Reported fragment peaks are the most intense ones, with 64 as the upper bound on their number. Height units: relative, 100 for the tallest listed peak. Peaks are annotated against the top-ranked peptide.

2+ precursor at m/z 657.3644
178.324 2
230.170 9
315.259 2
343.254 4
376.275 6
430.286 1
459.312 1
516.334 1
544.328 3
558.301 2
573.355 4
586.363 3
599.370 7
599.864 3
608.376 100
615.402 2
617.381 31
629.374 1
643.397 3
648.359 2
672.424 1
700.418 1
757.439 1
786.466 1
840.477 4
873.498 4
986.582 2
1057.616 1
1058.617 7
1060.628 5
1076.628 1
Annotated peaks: 376.275 = y1, 343.254 = b1, 430.286 = b2, 544.328 = b3, 643.397 = b4, 700.418 = b5, 757.439 = b6, 459.312 = y2-98, 573.355 = y4-98, 672.424 = y5-98, 786.466 = y6-98, 873.498 = y7-98, 840.477 = b7-98, 315.259 = a1, 516.334 = a3, 615.402 = a4, 608.376 = prec-98^2, 648.359 = prec-18^2, 230.170 = whole tag
Best hit: (tmt)-LSNVGGT(ph)K(tmt) (almost certain)
Modifications: a TMT 6/10/11-plex tag on the N-terminus, phosphorylation on T7 and a TMT 6/10/11-plex tag on K8 | Chemical formula: C48[13C]8H99N12[15N]2O19P | Calculated monoisotopic mass: 1312.7158 Da | Mass error: -1.2 ppm | Share of listed intensity explained: 70% | Backbone bonds with an ion: 7 of 7 | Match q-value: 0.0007 | Protein match: Titin (Ttn, A2ASS6) | Position in protein: 26572-26579

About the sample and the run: Sample organism: Mus musculus. Conditions of this sample: strain: C57BL/6J; material: quadriceps muscle; extract: TiO2 phosphopeptide enrichment (acetyl-lysine flow-through); sex: female; mixed groups: young, aged, aged + Corylin, pooled reference. Digest: trypsin. The data come from Orbitrap Fusion Lumos.